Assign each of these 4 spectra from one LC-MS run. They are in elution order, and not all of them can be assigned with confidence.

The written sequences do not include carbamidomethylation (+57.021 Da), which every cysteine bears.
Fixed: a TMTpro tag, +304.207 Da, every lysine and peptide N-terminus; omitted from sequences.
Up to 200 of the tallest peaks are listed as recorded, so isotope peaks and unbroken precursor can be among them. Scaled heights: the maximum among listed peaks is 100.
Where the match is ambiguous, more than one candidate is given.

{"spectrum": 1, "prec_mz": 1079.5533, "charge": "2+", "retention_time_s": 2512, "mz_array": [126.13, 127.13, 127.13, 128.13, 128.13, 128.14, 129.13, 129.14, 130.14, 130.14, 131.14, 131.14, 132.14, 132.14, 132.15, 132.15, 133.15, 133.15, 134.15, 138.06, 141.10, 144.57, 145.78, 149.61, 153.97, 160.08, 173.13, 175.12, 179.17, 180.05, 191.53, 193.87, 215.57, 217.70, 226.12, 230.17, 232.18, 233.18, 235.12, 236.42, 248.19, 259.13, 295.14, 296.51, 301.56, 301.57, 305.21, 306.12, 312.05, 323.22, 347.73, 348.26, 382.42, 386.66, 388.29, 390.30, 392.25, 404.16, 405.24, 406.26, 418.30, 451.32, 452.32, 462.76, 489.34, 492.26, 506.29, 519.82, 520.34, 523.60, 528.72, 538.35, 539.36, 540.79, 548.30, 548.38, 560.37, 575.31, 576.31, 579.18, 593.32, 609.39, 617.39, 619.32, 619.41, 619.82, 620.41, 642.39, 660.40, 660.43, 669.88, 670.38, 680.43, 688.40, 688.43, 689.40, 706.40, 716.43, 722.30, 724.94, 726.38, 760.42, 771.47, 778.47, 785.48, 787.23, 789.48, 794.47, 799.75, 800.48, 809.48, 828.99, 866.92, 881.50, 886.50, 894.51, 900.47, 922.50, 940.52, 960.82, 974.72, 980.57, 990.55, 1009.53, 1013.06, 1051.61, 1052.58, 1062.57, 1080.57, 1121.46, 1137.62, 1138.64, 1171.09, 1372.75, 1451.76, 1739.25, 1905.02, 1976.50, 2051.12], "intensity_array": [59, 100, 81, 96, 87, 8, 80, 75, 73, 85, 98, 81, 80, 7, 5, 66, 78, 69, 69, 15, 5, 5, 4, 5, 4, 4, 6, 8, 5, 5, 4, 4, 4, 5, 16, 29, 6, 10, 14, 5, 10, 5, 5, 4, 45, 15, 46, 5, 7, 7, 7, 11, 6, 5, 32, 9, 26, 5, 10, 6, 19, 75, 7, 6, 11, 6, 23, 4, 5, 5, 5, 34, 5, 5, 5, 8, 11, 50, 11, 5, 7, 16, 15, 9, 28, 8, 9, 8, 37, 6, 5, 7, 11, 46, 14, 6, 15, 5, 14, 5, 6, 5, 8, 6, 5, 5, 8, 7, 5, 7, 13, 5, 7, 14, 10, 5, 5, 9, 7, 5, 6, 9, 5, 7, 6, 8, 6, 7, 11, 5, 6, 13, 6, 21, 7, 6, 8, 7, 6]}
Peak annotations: tag reporter at 126.13, tag reporter at 127.13, tag reporter at 127.13, tag reporter at 128.13, tag reporter at 128.13, tag reporter at 128.14, tag reporter at 129.13, tag reporter at 129.14, tag reporter at 130.14, tag reporter at 130.14, tag reporter at 131.14, tag reporter at 131.14, tag reporter at 132.14, tag reporter at 132.14, tag reporter at 132.15, tag reporter at 132.15, tag reporter at 133.15, tag reporter at 133.15, tag reporter at 134.15, cleaved tag at 305.21, b1 at 392.25, y1 at 451.32, y1 isotope at 452.32, internal PHSAV at 492.26, b2 at 506.29, y2-H2O at 520.34, y2 at 538.35, y2 isotope at 539.36, b8-H3PO4^2 at 540.79, b3-H3PO4 at 575.31, b3-H3PO4 isotope at 576.31, y3 at 609.39, y4 at 680.43, b4-H3PO4 at 688.40, b4-H3PO4 isotope at 689.40, b12-H3PO4^2 at 726.38, y5 at 794.47, y6 at 881.50, b6-H3PO4 at 922.50, y7 at 980.57, b7-H3PO4 at 1009.53, y8 at 1051.61, y9 at 1138.64, y11 at 1372.75, b12-H3PO4 at 1451.76
Putative peptide: SNS[Phospho]LPHSAVSNAASK [0.70]; or SNSLPHS[Phospho]AVSNAASK [0.20]
These differ only in where the modification sits.

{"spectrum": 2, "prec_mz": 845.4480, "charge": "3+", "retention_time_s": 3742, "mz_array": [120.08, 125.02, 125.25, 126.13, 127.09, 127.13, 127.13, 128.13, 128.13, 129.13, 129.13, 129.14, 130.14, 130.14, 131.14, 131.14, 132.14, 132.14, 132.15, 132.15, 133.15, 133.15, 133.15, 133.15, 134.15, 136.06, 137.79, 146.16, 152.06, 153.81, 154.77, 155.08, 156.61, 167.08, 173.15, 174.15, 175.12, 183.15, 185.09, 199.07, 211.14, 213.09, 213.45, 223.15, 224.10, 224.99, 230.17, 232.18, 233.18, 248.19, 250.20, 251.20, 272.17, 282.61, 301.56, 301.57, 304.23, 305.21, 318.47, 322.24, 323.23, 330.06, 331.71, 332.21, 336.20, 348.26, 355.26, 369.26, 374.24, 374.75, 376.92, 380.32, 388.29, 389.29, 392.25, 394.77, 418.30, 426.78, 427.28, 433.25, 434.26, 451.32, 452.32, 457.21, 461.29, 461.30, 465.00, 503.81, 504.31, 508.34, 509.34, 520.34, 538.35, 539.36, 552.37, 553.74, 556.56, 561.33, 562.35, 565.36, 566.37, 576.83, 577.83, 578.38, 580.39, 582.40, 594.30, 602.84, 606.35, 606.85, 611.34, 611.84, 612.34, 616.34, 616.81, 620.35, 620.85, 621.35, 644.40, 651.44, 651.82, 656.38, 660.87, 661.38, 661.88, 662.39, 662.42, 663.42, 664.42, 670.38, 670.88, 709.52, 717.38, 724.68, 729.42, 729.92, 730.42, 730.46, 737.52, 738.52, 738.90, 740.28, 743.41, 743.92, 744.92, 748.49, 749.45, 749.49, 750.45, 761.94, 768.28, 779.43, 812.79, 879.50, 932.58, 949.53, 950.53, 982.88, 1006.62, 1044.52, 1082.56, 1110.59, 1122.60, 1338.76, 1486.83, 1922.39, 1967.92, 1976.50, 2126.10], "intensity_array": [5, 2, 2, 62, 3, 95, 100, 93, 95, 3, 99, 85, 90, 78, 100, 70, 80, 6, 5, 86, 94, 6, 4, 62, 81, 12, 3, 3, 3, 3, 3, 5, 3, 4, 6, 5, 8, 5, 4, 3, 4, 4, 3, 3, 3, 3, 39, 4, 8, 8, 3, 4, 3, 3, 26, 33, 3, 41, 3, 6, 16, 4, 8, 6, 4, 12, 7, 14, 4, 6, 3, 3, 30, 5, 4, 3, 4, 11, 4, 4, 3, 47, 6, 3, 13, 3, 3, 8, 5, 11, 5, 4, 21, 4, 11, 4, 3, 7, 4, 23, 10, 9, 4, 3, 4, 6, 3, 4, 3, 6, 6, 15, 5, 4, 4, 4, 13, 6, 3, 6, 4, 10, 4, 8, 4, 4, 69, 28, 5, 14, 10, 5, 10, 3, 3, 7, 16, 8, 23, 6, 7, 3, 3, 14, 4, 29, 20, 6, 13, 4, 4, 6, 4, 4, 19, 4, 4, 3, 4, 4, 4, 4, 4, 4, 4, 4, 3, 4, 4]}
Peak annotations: F immonium at 120.08, tag reporter at 126.13, tag reporter at 127.13, tag reporter at 127.13, tag reporter at 128.13, tag reporter at 128.13, tag reporter at 129.13, tag reporter at 129.13, tag reporter at 129.14, tag reporter at 130.14, tag reporter at 130.14, tag reporter at 131.14, tag reporter at 131.14, tag reporter at 132.14, tag reporter at 132.14, tag reporter at 132.15, tag reporter at 132.15, tag reporter at 133.15, tag reporter at 133.15, tag reporter at 133.15, tag reporter at 133.15, tag reporter at 134.15, cleaved tag at 305.21, y4^2 at 331.71, y4^2 isotope at 332.21, b1^2 at 369.26, b2^2 at 426.78, b2^2 isotope at 427.28, y1 at 451.32, y1 isotope at 452.32, b3-H3PO4^2 at 461.29, y2 at 508.34, y2 isotope at 509.34, y3 at 565.36, y3 isotope at 566.37, b6-H3PO4^2 at 576.83, b6-H2O^2 at 616.81, b7-H3PO4^2 at 620.35, b7-H3PO4^2 isotope at 620.85, b7-H3PO4^2 2nd isotope at 621.35, y4-H2O at 644.40, y4 at 662.42, y4 isotope at 663.42, y4 2nd isotope at 664.42, a1 at 709.52, b1 at 737.52, b1 isotope at 738.52, b9-H3PO4^2 at 743.41, b9-H3PO4^2 isotope at 743.92, y5 at 749.45, y5 isotope at 750.45, y7 at 949.53, y7 isotope at 950.53, b8-H3PO4 at 1338.76
Putative peptide: KDS[Phospho]GSSSVFAESPGGK picked at isotope +2 [0.80]; or KDSGSS[Phospho]SVFAESPGGK picked at isotope +2 [0.10]; or KDSGS[Phospho]SSVFAESPGGK picked at isotope +2 [0.05]
These differ only in where the modification sits.
Protein's organism: Mus musculus

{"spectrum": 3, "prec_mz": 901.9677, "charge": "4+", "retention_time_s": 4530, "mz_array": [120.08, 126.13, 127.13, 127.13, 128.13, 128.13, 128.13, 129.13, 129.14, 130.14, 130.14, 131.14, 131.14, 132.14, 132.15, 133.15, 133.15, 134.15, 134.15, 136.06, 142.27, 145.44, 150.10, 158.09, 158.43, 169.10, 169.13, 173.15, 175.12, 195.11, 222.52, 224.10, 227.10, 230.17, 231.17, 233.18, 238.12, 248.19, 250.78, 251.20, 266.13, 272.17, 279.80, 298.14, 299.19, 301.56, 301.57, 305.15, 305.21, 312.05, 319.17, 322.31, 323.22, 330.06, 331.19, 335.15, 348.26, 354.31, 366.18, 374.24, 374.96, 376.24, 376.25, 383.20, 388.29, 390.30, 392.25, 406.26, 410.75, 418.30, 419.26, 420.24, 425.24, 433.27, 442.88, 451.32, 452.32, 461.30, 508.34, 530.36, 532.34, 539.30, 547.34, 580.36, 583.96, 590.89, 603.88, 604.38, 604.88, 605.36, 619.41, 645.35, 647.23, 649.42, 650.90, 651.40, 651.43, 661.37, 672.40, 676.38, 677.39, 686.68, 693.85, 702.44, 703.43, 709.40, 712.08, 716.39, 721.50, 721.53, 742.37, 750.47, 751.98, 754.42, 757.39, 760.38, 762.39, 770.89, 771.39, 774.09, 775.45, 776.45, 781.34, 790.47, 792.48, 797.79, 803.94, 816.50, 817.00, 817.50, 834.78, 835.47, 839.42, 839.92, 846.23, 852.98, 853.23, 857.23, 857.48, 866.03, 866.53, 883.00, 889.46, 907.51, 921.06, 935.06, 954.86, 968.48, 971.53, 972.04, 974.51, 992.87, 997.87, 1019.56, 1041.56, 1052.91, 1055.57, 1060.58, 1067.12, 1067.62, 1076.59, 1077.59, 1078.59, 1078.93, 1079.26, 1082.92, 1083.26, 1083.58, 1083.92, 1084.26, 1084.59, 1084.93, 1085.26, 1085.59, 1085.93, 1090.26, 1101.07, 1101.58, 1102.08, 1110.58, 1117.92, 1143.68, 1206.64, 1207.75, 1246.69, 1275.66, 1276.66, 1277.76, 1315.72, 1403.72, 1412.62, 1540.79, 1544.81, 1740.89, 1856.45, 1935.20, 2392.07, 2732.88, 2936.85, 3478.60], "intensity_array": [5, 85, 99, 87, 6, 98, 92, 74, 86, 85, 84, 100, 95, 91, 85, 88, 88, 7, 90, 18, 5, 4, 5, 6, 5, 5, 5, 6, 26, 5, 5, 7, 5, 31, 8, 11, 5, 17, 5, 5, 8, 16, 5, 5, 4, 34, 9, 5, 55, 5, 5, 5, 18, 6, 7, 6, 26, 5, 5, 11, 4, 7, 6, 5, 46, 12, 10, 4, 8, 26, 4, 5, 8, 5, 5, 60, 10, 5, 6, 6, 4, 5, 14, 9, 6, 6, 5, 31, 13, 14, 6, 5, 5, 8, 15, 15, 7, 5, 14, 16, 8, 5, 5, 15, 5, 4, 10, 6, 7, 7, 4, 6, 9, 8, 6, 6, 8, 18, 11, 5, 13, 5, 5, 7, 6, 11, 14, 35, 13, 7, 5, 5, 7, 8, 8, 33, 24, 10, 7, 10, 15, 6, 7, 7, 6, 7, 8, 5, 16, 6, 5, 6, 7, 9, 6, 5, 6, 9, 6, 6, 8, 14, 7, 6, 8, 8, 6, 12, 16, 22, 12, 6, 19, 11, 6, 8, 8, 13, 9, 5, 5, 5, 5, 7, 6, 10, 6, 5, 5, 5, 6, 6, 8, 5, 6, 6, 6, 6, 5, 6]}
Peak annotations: tag reporter at 126.13, tag reporter at 127.13, tag reporter at 127.13, tag reporter at 128.13, tag reporter at 128.13, tag reporter at 128.13, tag reporter at 129.13, tag reporter at 129.14, tag reporter at 130.14, tag reporter at 130.14, tag reporter at 131.14, tag reporter at 131.14, tag reporter at 132.14, tag reporter at 132.15, tag reporter at 133.15, tag reporter at 133.15, tag reporter at 134.15, tag reporter at 134.15, cleaved tag at 305.21, internal EVH at 366.18, y4^2 at 376.24, a1 at 390.30, y5-H3PO4^2 at 410.75, b1 at 418.30, internal PVVE at 425.24, y1 at 451.32, y1 isotope at 452.32, y7-H3PO4^2 at 539.30, b2 at 547.34, b5^2 at 604.38, b5^2 isotope at 604.88, internal PVVEVH at 661.37, b3 at 676.38, b3 isotope at 677.39, b7^2 at 702.44, b8^2 at 751.98, b4 at 775.45, b4 isotope at 776.45, internal EEVK at 790.47, b9^2 at 816.50, b9^2 isotope at 817.00, b9^2 2nd isotope at 817.50, b10^2 at 866.03, b10^2 isotope at 866.53, b13^2 at 1067.12, b13^2 isotope at 1067.62, y7-H3PO4 at 1077.59, y7-H3PO4 isotope at 1078.59, y8-H3PO4 at 1206.64, b5 at 1207.75
Putative peptide: LEEVKPVVEVHHQS[Phospho]EQES[Phospho]SGRK picked at isotope +1 [0.90]; or LEEVKPVVEVHHQS[Phospho]EQESS[Phospho]GRK picked at isotope +1 [0.10]
These differ only in where the modification sits.
Modified residues: phosphorylation on S14 and phosphorylation on S18
Molecular formula: C131[13C]21H252N36[15N]6O53P2

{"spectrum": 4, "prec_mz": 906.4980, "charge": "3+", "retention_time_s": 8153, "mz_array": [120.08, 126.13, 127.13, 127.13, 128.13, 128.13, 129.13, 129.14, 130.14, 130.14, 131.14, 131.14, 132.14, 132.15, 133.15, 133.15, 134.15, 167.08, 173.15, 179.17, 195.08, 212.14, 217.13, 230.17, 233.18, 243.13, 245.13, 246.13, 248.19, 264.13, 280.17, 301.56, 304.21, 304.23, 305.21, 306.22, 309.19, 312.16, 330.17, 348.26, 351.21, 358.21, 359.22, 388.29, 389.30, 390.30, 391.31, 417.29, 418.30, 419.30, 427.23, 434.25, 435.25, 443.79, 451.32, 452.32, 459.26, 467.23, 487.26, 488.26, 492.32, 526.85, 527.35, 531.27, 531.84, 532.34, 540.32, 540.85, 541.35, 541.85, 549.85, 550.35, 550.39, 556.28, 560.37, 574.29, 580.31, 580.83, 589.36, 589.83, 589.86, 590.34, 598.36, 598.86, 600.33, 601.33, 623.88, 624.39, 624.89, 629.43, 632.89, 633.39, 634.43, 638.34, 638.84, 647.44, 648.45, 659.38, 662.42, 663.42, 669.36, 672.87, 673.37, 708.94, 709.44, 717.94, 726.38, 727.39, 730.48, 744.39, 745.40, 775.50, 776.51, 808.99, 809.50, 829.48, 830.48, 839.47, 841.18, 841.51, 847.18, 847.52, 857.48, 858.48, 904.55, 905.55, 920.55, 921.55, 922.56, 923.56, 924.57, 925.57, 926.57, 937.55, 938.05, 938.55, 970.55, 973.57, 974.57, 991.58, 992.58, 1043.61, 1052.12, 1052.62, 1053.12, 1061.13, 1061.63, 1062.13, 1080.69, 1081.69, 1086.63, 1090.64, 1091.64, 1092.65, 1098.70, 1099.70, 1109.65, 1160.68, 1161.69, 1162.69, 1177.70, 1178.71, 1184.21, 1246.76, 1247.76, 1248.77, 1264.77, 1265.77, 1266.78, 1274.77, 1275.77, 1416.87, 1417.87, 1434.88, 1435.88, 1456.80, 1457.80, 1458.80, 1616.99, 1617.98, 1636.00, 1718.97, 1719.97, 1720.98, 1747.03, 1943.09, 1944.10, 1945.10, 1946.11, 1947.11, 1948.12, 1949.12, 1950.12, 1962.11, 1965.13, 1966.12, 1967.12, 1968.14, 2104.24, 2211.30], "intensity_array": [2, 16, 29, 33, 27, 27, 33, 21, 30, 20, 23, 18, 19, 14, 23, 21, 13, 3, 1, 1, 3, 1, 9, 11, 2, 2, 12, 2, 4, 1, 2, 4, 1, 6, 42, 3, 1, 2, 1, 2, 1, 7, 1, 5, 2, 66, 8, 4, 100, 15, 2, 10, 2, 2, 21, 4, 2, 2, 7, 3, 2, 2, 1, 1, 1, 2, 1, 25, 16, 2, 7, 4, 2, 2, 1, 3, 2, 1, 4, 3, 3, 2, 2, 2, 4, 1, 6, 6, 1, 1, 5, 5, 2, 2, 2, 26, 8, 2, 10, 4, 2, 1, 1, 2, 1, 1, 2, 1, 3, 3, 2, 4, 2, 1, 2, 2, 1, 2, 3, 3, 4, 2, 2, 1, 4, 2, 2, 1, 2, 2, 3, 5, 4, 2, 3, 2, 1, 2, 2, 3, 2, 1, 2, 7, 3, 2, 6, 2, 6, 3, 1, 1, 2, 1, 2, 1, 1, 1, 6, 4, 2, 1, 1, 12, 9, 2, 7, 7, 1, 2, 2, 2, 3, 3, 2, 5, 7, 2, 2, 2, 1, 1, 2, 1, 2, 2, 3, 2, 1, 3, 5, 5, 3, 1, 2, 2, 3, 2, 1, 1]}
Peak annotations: F immonium at 120.08, tag reporter at 126.13, tag reporter at 127.13, tag reporter at 127.13, tag reporter at 128.13, tag reporter at 128.13, tag reporter at 129.13, tag reporter at 129.14, tag reporter at 130.14, tag reporter at 130.14, tag reporter at 131.14, tag reporter at 131.14, tag reporter at 132.14, tag reporter at 132.15, tag reporter at 133.15, tag reporter at 133.15, tag reporter at 134.15, internal PF-CO at 217.13, internal LE at 243.13, internal PF at 245.13, internal PF isotope at 246.13, cleaved tag at 305.21, cleaved tag isotope at 306.22, internal LES-H2O at 312.16, internal LES at 330.17, internal PPR at 351.21, internal PFL at 358.21, internal PFL isotope at 359.22, a1 at 390.30, a1 isotope at 391.31, b1 at 418.30, b1 isotope at 419.30, y5-H3PO4^2 at 443.79, y1 at 451.32, y1 isotope at 452.32, internal PFLE at 487.26, internal PFLE isotope at 488.26, y6-H3PO4^2 at 492.32, y7-H3PO4^2 at 540.85, y7-H3PO4^2 isotope at 541.35, y7-H3PO4^2 2nd isotope at 541.85, y2 at 550.39, internal PFLES at 574.29, y7-H2O^2 at 580.83, y7^2 at 589.83, y7^2 isotope at 590.34, y3-H2O at 629.43, a3 at 634.43, y3 at 647.44, y3 isotope at 648.45, b3 at 662.42, b3 isotope at 663.42, y9-H3PO4^2 at 672.87, y9-H3PO4^2 isotope at 673.37, y4-H3PO4 at 730.48, b4 at 775.50, b4 isotope at 776.51, b5 at 904.55, b5 isotope at 905.55, b6-H2O at 973.57, b6-H2O isotope at 974.57, b6 at 991.58, b6 isotope at 992.58, y7-H3PO4 at 1080.69, y7-H3PO4 isotope at 1081.69, b8 at 1161.69, b8 isotope at 1162.69, b9 at 1274.77, b9 isotope at 1275.77
Putative peptide: IPFLESLGLPS[Phospho]PPRT[Phospho]PVK picked at isotope +1 [0.75]; or IPFLES[Phospho]LGLPSPPRT[Phospho]PVK picked at isotope +1 [0.25]
These differ only in where the modification sits.
Protein's organism: Mus musculus

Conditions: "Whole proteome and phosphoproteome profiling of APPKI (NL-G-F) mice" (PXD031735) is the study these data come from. Taxonomy: Mus musculus. Brain proteome and phosphoproteome of APP knock-in (NL-G-F) mice were profiled with TMT labelling and compared with wild type controls to understand molecular changes in amyloid pathology. Experimental condition: material: brain. The protease used was trypsin. Instrument used: Q Exactive HF. Fragmentation used: HCD.